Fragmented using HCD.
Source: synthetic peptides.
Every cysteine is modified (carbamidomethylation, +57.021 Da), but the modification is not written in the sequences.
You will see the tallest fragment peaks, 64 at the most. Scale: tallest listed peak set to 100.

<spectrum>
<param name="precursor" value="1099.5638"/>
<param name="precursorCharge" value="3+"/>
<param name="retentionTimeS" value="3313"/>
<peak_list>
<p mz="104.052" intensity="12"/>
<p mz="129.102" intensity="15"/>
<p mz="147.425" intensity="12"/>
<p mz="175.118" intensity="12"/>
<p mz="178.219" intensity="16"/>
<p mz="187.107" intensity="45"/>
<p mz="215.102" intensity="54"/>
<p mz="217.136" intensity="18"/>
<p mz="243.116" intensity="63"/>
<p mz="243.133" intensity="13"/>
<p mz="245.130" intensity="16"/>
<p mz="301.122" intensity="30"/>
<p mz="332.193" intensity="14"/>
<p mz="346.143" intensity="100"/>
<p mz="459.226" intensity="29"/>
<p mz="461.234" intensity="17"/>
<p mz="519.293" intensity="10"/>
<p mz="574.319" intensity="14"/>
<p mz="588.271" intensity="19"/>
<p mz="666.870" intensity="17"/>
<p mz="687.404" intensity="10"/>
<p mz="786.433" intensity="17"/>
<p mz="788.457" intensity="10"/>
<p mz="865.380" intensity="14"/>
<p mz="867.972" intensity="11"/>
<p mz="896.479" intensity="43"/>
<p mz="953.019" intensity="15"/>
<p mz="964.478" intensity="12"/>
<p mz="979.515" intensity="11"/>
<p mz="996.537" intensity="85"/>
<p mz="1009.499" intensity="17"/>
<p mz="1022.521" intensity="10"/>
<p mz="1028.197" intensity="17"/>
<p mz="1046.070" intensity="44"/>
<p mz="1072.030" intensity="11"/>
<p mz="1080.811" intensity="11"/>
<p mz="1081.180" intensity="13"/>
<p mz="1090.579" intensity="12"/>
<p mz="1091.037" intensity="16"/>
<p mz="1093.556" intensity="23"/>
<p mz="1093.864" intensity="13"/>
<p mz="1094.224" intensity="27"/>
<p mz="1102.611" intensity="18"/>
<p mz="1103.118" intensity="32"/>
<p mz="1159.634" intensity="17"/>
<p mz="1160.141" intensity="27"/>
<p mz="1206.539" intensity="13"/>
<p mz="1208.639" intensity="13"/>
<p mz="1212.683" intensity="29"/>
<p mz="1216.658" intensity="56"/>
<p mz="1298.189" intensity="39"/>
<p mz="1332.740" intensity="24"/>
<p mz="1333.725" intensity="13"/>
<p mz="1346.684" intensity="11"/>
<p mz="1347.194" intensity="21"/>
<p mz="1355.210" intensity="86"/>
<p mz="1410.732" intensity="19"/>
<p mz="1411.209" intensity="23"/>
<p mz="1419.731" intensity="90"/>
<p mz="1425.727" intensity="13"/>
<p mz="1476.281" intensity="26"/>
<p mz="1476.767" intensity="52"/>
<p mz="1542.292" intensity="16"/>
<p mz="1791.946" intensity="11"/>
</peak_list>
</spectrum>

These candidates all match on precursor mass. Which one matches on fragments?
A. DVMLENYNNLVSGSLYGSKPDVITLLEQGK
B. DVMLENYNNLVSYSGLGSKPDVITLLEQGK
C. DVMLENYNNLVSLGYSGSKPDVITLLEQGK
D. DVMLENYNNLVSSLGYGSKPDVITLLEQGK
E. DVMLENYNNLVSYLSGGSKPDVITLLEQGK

DVMLENYNNLVSLGYSGSKPDVITLLEQGK, choice C.

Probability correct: 99%
Ion assignments: 104.052 (immonium M), 129.102 (y(1)-H2O), 187.107 (a(2)), 215.102 (b(2)), 217.136 (int. ML-CO), 243.133 (int. LE), 245.130 (int. ML), 332.193 (y(3)), 346.143 (b(3)), 459.226 (b(4)), 461.234 (y(4)), 574.319 (y(5)), 588.271 (b(5)), 687.404 (y(6)), 786.433 (y(15)++), 788.457 (y(7)), 865.380 (b(7)), 867.972 (y(16)++), 896.479 (y(17)++), 953.019 (y(18)++), 996.537 (y(19)++), 1028.197 (y(28)+++), 1046.070 (y(20)++), 1093.556 (parent-H2O+++), 1102.611 (y(21)++), 1103.118 (y(21)++ 13C), 1159.634 (y(22)++), 1160.141 (y(22)++ 13C), 1206.539 (b(10)), 1212.683 (y(11)), 1216.658 (y(23)++), 1298.189 (y(24)++), 1346.684 (y(25)-NH3++), 1347.194 (y(25)-NH3++ 13C), 1355.210 (y(25)++), 1410.732 (y(26)-H2O++), 1411.209 (y(26)-NH3++), 1419.731 (y(26)++), 1476.281 (y(27)++), 1791.946 (y(17))